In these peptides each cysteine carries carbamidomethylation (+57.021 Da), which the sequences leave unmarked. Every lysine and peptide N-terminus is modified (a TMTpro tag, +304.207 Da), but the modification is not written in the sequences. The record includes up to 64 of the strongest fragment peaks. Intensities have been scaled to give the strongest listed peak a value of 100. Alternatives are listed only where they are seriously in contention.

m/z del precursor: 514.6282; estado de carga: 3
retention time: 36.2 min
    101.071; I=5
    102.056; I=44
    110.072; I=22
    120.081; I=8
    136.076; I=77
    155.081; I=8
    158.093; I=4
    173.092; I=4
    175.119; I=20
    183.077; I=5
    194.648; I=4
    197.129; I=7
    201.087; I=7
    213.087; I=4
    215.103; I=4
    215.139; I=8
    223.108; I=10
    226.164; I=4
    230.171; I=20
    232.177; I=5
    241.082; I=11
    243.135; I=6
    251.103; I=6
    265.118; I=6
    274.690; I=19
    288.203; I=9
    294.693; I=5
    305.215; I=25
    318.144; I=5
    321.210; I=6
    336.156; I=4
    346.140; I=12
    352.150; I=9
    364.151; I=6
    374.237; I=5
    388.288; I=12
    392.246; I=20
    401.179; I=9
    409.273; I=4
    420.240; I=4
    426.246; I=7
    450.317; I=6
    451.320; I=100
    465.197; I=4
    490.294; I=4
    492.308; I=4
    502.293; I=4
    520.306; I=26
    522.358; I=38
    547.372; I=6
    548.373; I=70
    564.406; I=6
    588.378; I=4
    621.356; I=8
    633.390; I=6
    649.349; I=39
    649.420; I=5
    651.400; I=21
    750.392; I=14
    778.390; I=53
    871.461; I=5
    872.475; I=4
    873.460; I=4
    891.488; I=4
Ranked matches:
  SQEEIEAK (near certain)
Formula: C54[13C]14H114N12[15N]4O23; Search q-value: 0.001; Residues whose order the peaks leave open: none
Fragment ions: 101.071 immonium Q, 102.056 immonium E, 226.164 y1^2, 305.215 tag ion, 374.237 y4-NH3^2, 392.246 b1, 451.320 y1, 492.308 a2, 502.293 b2-H2O, 520.306 b2, 522.358 y2, 621.356 a3, 633.390 y3-H2O, 649.349 b3, 651.400 y3, 750.392 a4, 778.390 b4, 873.460 b5-H2O

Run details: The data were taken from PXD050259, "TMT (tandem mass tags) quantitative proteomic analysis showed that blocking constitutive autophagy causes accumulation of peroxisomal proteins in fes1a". In terms of species, the sample is from Arabidopsis thaliana. The sample: material: seedlings; medium: MS solid medium. Proteins were proteolysed with trypsin. Fragmentation was carried out by HCD, with Q Exactive HF as the instrument.